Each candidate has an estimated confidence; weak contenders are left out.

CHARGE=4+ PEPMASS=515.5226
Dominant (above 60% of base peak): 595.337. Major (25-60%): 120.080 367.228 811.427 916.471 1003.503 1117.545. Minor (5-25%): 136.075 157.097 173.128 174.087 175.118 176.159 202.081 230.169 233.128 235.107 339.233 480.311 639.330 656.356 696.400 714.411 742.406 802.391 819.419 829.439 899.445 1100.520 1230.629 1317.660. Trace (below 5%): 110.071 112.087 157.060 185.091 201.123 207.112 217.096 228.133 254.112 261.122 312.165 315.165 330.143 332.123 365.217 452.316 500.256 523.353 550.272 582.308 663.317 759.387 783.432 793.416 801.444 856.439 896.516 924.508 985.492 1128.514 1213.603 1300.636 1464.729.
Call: (tmt)-HIDFSLNSPYGGGRPGR
Certainty: very high, 99%
Formula: C88[13C]4H140N27[15N]O26
Mass error: +0.7 ppm
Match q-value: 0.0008
Precursor neutral mass: 2058.061 Da
Order not fixed by the main ion series: G13-G16
What each peak is:
- b3, 595.337
- y9, 916.471
- b1, 367.228
- immonium F, 120.080
- b5-H2O, 811.427
- y11, 1117.545
- y10, 1003.503
- b5, 829.439
- b4, 742.406
- y8, 819.419
- y7-NH3, 639.330
- b2, 480.311
- y7, 656.356
- y9-NH3, 899.445
- y11-NH3, 1100.520
- tag ion, 230.169
- PY-CO internal, 233.128
- a1, 339.233
- SL-CO internal, 173.128
- a4, 714.411
- y12, 1230.629
- y8-NH3, 802.391
- FS internal, 235.107
- y1, 175.118
- NS-CO internal, 174.087
- immonium Y, 136.075
- y13, 1317.660
- NS internal, 202.081
- SP-CO internal, 157.097
- a5, 801.444
- LN internal, 228.133
- y11-H2O^2, 550.272
- immonium R-NH3, 112.087
- SL internal, 201.123
- a2, 452.316
- SP internal, 185.091
- y13-NH3, 1300.636
- PY internal, 261.122
- y14, 1464.729
- y6-NH3, 582.308
- y10-H2O, 985.492
- y12-NH3, 1213.603
- FS-H2O internal, 217.096
- immonium H, 110.071
- y3-NH3, 312.165
- SLN internal, 315.165
- b12^2, 759.387
- FS-CO internal, 207.112
- b6-H2O, 924.508

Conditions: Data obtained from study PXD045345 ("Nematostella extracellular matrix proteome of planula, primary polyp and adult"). Source species: Nematostella vectensis. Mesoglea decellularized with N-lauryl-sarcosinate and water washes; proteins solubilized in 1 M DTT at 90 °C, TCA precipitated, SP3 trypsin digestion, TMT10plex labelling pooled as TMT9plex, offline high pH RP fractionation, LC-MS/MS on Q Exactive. Sample conditions: material: decellularized mesoglea (extracellular matrix). Proteolysis was carried out with trypsin. Spectrometer: Q Exactive.